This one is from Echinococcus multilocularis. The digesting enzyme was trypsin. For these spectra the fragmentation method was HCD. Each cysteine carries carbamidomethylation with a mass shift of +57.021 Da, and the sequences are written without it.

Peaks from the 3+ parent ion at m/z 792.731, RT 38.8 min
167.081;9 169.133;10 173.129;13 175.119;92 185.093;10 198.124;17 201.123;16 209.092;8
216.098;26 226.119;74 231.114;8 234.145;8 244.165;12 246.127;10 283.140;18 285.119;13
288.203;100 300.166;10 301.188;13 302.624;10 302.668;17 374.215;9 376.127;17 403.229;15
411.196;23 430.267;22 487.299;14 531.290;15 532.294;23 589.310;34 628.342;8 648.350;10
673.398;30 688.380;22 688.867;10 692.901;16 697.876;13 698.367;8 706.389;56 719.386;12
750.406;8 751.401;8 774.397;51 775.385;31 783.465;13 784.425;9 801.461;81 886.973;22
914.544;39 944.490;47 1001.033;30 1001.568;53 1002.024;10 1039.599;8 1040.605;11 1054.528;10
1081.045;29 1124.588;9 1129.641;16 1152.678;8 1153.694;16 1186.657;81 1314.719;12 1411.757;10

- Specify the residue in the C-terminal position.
  It is arginine (R).

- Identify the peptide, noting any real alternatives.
  TNCIDCLDRTNVLQSVLAQR
Confidence in the match: 99%
Other candidates: -

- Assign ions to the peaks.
  175.119 y1, 801.461 y7, 944.490 y16^2+, 914.544 y8, 1001.033 y17^2+, 673.398 y6, 1081.045 y18^2+, 216.098 b2, 886.973 y15^2+, 376.127 b3, 692.901 y12^2+, 487.299 y4, 374.215 y3, 784.425 y7-NH3
Likely interfering peptide: ATPQGQSILVWDLR/2 at m/z 792.43, with 288.203 y2, 403.229 y3, 589.310 y4, 688.380 y5, 1129.641 y9, 1186.657 y10, 1314.719 y11